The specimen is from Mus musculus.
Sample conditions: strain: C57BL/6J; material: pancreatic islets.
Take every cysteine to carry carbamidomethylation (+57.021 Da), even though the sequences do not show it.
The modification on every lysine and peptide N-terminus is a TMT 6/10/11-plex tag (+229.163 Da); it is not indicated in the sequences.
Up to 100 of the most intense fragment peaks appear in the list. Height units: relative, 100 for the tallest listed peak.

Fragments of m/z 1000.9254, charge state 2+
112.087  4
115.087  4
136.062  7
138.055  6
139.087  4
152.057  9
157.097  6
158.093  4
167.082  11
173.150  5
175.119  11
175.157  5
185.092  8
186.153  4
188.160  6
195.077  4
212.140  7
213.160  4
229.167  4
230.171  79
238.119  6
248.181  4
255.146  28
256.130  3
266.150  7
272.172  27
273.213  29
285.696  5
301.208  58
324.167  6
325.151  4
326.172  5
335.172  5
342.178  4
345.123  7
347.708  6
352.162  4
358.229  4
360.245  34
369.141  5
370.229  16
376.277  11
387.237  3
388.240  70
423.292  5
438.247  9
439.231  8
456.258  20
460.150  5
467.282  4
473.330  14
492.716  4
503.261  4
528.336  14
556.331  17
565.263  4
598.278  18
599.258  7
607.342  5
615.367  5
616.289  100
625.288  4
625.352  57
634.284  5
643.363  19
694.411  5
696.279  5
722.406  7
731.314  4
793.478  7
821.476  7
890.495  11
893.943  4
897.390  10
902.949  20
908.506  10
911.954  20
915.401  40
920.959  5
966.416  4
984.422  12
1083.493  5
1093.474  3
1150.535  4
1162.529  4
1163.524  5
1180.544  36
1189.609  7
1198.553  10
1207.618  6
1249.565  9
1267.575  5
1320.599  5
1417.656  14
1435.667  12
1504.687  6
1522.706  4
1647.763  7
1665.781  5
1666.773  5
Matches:
  ASPAS(ph)PVS(ph)PSDCPSPR | likely
  AS(ph)PASPVS(ph)PSDCPSPR | unlikely
The peaks do not settle the modification site.
From protein: SAM and SH3 domain-containing protein 1 (Sash1, P59808)
Residues: 1007-1022
Organism: Mus musculus
Assigned peaks (best match): 175.12 y1+; 272.17 y2+; 456.26 y4+; 616.29 y5+; 731.31 y6+; 915.40 y8+; 301.21 b1+; 388.24 b2+; 556.33 b4+; 158.09 y1-NH3+; 255.15 y2-NH3+; 342.18 y3-NH3+; 438.25 y4-H2O+; 439.23 y4-NH3+; 598.28 y5-H2O+; 599.26 y5-NH3+; 897.39 y8-H2O+; 984.42 y9-H3PO4+; 492.72 y9-H3PO4++; 1083.49 y10-H3PO4+; 1180.54 y11-H3PO4+; 370.23 b2-H2O+; 467.28 b3-H2O+; 625.35 b5-H3PO4+; 722.41 b6-H3PO4+; 821.48 b7-H3PO4+; 273.21 a1+; 360.25 a2+; 528.34 a4+; 157.10 int. SP-CO; 167.08 int. SP-H2O; 185.09 int. SP; 238.12 int. SPA-H2O; 256.13 int. SPA; 345.12 int. CPS; 460.15 int. PSDC; 112.09 Imm-R-NH3; 230.17 intact tag